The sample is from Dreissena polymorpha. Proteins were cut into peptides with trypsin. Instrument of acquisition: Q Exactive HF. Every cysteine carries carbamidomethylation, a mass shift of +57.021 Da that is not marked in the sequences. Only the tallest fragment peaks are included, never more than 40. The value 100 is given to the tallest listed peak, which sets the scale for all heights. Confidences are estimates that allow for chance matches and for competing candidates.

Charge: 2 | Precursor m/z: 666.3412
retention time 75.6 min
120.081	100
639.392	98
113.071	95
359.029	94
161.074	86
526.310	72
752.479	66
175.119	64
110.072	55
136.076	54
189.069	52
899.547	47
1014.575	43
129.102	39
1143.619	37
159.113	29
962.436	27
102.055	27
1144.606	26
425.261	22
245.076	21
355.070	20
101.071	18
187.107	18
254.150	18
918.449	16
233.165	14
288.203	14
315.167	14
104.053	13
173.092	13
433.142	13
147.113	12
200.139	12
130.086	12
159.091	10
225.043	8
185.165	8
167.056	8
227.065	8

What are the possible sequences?
GMEDFLLTHIR
Certainty: secure

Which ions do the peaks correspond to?
y1+ = 175.119; y2+ = 288.203; y3+ = 425.261; y4+ = 526.310; y5+ = 639.392; y6+ = 752.479; y7+ = 899.547; y8+ = 1014.575; y9+ = 1143.619; b2+ = 189.069; b4+ = 433.142; a2+ = 161.074; internal ED-H2O = 227.065; internal ED = 245.076; imm. E = 102.055; imm. M = 104.053; imm. H = 110.072; imm. F = 120.081

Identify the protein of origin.
VWFD domain-containing protein (DPMN_057009, A0A9D4HU52), residues 2919 to 2929; the same sequence is also encoded elsewhere (other genes: 1).

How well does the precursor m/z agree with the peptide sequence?
With a calculated m/z of 666.3425, the error comes to -1.9 ppm.

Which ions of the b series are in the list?
b2 and b4.